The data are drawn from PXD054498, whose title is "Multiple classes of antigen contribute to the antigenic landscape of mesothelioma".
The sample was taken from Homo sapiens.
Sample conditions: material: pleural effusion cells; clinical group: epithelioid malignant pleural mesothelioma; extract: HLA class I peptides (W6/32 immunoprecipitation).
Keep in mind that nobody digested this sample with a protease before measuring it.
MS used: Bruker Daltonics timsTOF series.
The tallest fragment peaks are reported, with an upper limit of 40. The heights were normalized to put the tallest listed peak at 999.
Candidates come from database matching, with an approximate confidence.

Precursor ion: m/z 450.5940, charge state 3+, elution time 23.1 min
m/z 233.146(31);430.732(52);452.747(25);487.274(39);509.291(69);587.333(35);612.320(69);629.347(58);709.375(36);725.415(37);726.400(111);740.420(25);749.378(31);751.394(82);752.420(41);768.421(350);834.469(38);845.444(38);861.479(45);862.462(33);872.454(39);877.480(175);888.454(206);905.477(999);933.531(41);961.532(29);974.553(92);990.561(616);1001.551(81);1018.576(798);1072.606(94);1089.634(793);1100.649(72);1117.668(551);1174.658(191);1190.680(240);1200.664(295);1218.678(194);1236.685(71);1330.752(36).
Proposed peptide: RPPFNRHIVTL
Match probability: 99%
Mods: none
Chemical formula: C62H100N20O14
Calculated mass: 1348.7728 Da
Backbone bonds with an ion: 6 of 10
Protein: 3 beta-hydroxysteroid dehydrogenase/Delta 5-->4-isomerase type 1 (HSD3B1, P14060)
Residues: 312-322
Organism: Homo sapiens
Observed mass: 1348.760 Da
Peak assignments: y2 (233.15), b5 (612.32), b6 (768.42), b7 (905.48), b8 (1018.58), b10 (1218.68), b6-NH3 (751.39), b7-NH3 (888.45), b10-H2O (1200.66), a6 (740.42), a7 (877.48), a8 (990.56), a10 (1190.68), internal PPFNRH (749.38)